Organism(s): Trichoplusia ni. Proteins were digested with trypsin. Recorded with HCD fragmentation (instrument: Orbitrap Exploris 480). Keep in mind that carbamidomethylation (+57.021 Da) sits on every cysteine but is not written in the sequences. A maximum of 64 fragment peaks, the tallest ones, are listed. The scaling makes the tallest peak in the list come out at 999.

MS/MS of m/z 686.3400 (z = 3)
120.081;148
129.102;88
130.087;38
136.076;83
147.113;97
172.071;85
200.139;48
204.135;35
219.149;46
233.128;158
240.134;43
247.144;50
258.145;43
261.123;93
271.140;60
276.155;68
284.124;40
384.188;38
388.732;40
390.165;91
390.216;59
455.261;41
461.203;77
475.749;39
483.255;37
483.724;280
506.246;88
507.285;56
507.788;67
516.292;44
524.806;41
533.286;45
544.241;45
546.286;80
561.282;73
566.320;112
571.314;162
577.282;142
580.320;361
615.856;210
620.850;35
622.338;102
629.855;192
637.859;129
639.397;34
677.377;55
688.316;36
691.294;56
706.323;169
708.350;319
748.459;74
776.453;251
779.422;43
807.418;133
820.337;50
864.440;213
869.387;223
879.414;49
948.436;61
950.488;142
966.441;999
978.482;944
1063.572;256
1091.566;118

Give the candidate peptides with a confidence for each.
SMRSVFVGNIPYEATEEK [0.99]

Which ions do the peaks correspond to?
y1	147.113
y2	276.155
y4	506.246
y5	577.282
y6	706.323
y7	869.387
y8	966.441
y8++	483.724
b5	561.282
b6	708.350
b7	807.418
b8	864.440
b9	978.482
b10	1091.566
b10++	546.286
y1-H2O	129.102
y1-NH3	130.087
y2-H2O	258.145
y6-H2O	688.316
y8-H2O	948.436
a5	533.286
a7	779.422
a9	950.488
a10	1063.572
internal GN	172.071
internal VF-CO	219.149
internal PY-CO	233.128
internal VF	247.144
internal PY	261.123
internal VGN	271.140
internal PYE	390.165
internal PYEA	461.203
internal PYEATE	691.294
immonium F	120.081
immonium Y	136.076

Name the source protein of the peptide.
Cleavage stimulation factor subunit 2 isoform X1 (LOC113505766, A0A7E5WU60), residues 16 to 33.

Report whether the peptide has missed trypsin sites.
1, C-terminal to R3.

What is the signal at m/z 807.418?
At m/z 807.418: b7, corresponding to the first 7 residues (SMRSVFV), charge 1+.

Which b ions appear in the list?
b5, b6, b7, b8, b9 and b10.